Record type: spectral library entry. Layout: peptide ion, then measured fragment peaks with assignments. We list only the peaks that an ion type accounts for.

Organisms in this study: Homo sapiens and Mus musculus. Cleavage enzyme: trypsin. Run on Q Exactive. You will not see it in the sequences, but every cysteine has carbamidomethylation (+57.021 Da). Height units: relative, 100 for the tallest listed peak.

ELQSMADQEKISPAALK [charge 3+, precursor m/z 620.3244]
129.10/87 <y(1)-H2O>
130.09/30 <y(1)-NH3>
147.11/62 <y(1)>
215.14/100 <a(2)>
225.12/34 <b(2)-H2O>
240.13/12 <internal PAA>
243.13/14 <b(2)>
260.20/29 <y(2)>
331.23/17 <y(3)>
353.18/35 <b(3)-H2O>
499.33/32 <y(5)>
533.82/14 <y(10)-H2O^2+>
534.31/19 <y(10)-NH3^2+>
586.35/27 <y(6)>
600.34/22 <y(11)^2+>
635.85/66 <y(12)^2+>
699.44/30 <y(7)>
701.37/40 <y(13)^2+>
701.88/41 <y(13)^2+ iso1>
735.88/12 <y(14)-H2O^2+>
744.89/80 <y(14)^2+>
799.91/11 <y(15)-H2O^2+>
800.41/47 <y(15)-NH3^2+>
808.92/11 <y(15)^2+>
827.54/16 <y(8)>
956.57/14 <y(9)>
1084.64/11 <y(10)>
Certainty: 99%

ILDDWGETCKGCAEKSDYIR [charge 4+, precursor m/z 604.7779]
175.12/20 <y(1)>
199.18/73 <a(2)>
227.17/27 <b(2)>
451.27/16 <y(3)>
653.33/21 <y(5)>
653.96/23 <y(16)^3+>
730.64/53 <y(18)^3+>
781.41/18 <y(6)>
794.37/48 <y(13)^2+>
858.88/14 <y(14)^2+>
887.40/100 <y(15)^2+>
980.44/17 <y(16)^2+>
1037.94/12 <y(17)^2+>
1095.46/17 <y(18)^2+>
1198.55/25 <y(10)>
Certainty: 99%

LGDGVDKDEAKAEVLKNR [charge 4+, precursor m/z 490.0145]
143.12/27 <a(2)>
157.10/9 <internal GV>
171.11/30 <b(2)>
175.12/26 <y(1)>
200.14/13 <internal AK>
230.08/11 <internal GDG>
244.13/9 <internal DK>
289.16/8 <y(2)>
415.25/28 <y(7)^2+>
417.26/27 <y(3)>
467.60/9 <y(12)^3+>
479.29/12 <y(8)^2+>
505.94/17 <y(13)^3+>
514.81/14 <y(9)^2+>
530.34/44 <y(4)>
557.97/47 <y(15)^3+>
596.31/30 <y(16)^3+>
596.65/41 <y(16)^3+ iso1>
615.32/100 <y(17)^3+>
629.41/33 <y(5)>
636.85/29 <y(11)^2+>
700.90/24 <y(12)^2+>
829.49/45 <y(7)>
836.45/8 <y(15)^2+>
Certainty: 99%